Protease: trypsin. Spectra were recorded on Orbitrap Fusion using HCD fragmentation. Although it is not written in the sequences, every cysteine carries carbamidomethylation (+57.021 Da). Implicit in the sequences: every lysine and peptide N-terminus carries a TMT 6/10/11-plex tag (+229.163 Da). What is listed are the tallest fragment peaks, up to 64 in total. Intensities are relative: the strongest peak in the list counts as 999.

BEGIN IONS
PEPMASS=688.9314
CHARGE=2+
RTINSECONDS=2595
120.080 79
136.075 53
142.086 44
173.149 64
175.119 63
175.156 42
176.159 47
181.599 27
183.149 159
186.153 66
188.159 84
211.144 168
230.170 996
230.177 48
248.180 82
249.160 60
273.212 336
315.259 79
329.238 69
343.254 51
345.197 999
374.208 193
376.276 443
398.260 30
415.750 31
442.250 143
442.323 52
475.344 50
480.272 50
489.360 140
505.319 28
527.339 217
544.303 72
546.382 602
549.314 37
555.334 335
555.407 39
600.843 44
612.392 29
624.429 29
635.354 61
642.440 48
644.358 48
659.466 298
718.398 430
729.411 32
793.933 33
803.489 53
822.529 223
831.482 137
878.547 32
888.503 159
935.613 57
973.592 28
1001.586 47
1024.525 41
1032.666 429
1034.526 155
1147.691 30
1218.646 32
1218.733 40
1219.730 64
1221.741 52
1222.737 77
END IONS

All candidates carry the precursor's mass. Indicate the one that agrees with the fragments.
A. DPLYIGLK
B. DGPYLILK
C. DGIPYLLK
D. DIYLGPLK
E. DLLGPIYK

A; DPLYIGLK. Number of matched b and y ions: 14 for A, 6 for B, 6 for C, 6 for D and 4 for E.

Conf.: 99%
Peak assignments:
imm(Y)	136.075
PL-CO internal	183.149
PL internal	211.144
whole tag	230.170
b1	345.197
PLY internal	374.208
y1	376.276
b2	442.250
y2	489.360
a3	527.339
y3	546.382
b3	555.334
y4-NH3	642.440
y4	659.466
b4	718.398
a5	803.489
y5	822.529
b5	831.482
b6	888.503
y6	935.613
a7	973.592
b7	1001.586
y7	1032.666